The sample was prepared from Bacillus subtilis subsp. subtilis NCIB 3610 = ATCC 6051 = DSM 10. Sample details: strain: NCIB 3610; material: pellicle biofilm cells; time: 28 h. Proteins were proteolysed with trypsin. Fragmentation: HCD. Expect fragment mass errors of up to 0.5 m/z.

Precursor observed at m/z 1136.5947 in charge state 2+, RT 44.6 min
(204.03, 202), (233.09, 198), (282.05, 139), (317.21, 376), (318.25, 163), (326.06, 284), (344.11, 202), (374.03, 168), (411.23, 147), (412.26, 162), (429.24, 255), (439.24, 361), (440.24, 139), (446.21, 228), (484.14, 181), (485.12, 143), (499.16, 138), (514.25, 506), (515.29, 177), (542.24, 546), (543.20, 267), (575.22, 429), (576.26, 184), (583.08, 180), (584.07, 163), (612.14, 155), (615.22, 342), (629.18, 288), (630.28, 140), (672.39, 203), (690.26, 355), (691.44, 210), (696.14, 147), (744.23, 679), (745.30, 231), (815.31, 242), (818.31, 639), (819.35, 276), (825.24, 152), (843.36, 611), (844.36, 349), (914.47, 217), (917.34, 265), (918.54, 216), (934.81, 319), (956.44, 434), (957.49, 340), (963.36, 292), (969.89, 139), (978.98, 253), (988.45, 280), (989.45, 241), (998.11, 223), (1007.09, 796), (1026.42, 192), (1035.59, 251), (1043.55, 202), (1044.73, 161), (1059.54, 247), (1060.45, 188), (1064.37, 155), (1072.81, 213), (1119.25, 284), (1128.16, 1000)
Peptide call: FLSGHSDVLSGLAAVKDEELGK (99%)
Elemental formula: C100H162N26O34
Precursor error: +0.1 ppm
Explained intensity: 54%
Backbone bonds with an ion: 16 of 21
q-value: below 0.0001
Protein match: Cystathionine beta-lyase MetC (metC, O31632)
Protein positions: 201-222
Labelled peaks:
ion	m/z
y2	204.03
a2	233.09
y3	317.21
y4	446.21
a5	514.25
b5	542.24
y5	575.22
y5 iso1	576.26
y12++	615.22
b6	629.18
b6 iso1	630.28
y6	690.26
y6 iso1	691.44
b7	744.23
b7 iso1	745.30
a8	815.31
y7	818.31
y7 iso1	819.35
b8-H2O	825.24
b8	843.36
b8 iso1	844.36
y8	917.34
y18++	934.81
b9	956.44
b9 iso1	957.49
y9	988.45
b10	1043.55
b10 iso1	1044.73
y10	1059.54
y10 iso1	1060.45